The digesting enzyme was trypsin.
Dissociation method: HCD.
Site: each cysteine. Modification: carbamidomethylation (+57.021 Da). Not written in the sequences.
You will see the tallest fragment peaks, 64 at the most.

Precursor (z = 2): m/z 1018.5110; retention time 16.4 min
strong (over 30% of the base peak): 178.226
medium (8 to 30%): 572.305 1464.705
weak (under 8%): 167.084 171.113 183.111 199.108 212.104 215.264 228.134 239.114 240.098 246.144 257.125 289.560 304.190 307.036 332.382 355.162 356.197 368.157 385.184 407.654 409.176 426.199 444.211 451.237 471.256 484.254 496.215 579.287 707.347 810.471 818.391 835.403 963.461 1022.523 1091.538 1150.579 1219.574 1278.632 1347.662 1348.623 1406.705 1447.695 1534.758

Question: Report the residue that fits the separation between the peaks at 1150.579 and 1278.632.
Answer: Gap: 128.053 | Match: glutamine (Q) | Residue mass: 128.059

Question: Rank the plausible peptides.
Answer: TPSSAKPPQQQQQQQQQV (prob. 0.99)

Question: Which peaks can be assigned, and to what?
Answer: 171.113 = a2, 199.108 = b2, 228.134 = y2-H2O, 246.144 = y2, 355.162 = b4-H2O, 385.184 = int(QQQ), 426.199 = b5-H2O, 444.211 = b5, 471.256 = int(PSSAK), 484.254 = y4-H2O, 572.305 = b6, 579.287 = int(PPQQQ), 707.347 = int(PPQQQQ), 1022.523 = b10, 1150.579 = b11, 1278.632 = b12, 1406.705 = b13, 1447.695 = y12-NH3, 1464.705 = y12, 1534.758 = b14

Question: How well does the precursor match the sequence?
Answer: The calculated m/z equals 1018.5114; accordingly, the error equals -0.4 ppm.

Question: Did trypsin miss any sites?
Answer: It has none.

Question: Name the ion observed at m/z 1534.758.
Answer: m/z 1534.758 is due to b14, that is, the first 14 residues (TPSSAKPPQQQQQQ), charge 1+.

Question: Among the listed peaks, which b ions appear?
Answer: b2, b5, b6, b10, b11, b12, b13 and b14.